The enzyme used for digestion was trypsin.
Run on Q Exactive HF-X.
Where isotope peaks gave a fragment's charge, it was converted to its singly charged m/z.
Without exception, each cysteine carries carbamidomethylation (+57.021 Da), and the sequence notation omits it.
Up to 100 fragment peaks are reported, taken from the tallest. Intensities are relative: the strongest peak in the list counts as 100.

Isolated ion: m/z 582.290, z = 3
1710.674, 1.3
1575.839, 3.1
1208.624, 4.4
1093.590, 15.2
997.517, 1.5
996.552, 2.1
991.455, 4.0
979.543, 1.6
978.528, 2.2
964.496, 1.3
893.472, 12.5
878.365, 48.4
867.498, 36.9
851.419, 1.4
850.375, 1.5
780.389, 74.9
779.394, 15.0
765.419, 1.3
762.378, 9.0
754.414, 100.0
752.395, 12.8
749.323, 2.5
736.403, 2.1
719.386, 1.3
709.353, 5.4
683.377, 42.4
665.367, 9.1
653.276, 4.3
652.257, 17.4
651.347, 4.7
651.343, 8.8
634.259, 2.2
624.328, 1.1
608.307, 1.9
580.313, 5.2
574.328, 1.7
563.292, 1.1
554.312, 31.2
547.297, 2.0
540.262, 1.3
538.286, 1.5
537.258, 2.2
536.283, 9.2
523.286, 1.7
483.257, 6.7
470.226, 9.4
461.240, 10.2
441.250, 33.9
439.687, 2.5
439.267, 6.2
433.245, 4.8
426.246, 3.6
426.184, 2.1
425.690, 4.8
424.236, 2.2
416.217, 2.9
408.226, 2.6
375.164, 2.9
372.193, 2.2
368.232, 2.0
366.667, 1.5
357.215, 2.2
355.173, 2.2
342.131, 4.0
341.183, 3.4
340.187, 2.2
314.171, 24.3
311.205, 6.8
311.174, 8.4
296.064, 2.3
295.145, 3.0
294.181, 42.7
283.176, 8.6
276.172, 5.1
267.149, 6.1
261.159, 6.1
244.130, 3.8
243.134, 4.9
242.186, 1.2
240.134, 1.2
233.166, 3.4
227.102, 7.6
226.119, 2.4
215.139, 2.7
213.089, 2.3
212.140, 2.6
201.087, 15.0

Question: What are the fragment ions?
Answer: y2 +FK = 294.181 | y3 +F = 441.250 | y5 +EL = 683.377 | y6 +A = 754.414 | y7 +I = 867.498 | y9 +PE = 1093.590 | y9++ = 547.297 | y10 +D = 1208.624 | b3 +AGS[Phospho] = 296.064 | b7 = 749.323 | b7++ = 375.164 | b8 +E = 878.365 | b8++ = 439.687 | b9 +I = 991.455 | y2-H2O = 276.172 | y5-H2O = 665.367 | y6-H2O = 736.403 | y8-H2O = 978.528 | y14-H3PO4 = 1575.839 | b4-H3PO4 = 311.174 | b5-H3PO4 = 439.267 | b6-H2O = 634.259 | b7-H3PO4 = 651.347 | b8-H3PO4 = 780.389 | b9-H3PO4 = 893.472 | a8 = 850.375 | internal AE = 201.087 | internal DP = 213.089 | internal EI-CO = 215.139 | internal PE = 227.102 | internal LF-CO = 233.166 | internal LK = 242.186 | internal EI = 243.134 | internal KD = 244.130 | internal LF = 261.159 | internal FF-CO = 267.149 | internal FF = 295.145 | internal EIA = 314.171 | internal PEI = 340.187 | internal KDP = 341.183 | internal DPE = 342.131 | internal LKD = 357.215 | internal LFF = 408.226 | internal AELF = 461.240 | internal KDPE = 470.226

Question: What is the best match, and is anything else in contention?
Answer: AGS[Phospho]LKDPEIAELFFK
Chance of being right: 99%